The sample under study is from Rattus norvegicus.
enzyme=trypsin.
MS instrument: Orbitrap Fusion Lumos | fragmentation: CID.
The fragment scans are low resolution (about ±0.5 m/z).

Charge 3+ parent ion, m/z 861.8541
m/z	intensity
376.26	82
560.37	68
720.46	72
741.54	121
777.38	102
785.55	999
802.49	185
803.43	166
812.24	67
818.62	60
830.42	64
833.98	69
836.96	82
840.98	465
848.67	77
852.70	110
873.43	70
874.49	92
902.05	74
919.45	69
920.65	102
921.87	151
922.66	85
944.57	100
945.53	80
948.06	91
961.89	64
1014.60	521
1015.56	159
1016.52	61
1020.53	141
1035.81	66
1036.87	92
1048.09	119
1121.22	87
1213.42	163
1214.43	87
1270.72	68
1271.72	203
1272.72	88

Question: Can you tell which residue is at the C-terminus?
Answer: The residue is lysine (K).

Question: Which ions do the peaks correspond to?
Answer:
376.26 → y1 +K[+229.1629]
560.37 → y3 +AI
818.62 → y5 +EE
1014.60 → y7 +PV
836.96 → y11++
921.87 → y13++ +AV
1121.22 → y17++
741.54 → b5
785.55 → b11++
833.98 → b12++ +P
948.06 → b14++ +VE
1048.09 → b16++ +EA
874.49 → b13-H2O++
1015.56 → y7 M+1

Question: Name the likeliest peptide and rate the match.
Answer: [+229.1629]-LGILDAVVK[+229.1629]SDPVEEAIK[+229.1629]
Conf.: high, 99%

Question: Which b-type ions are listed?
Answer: b5, b11, b12, b14 and b16.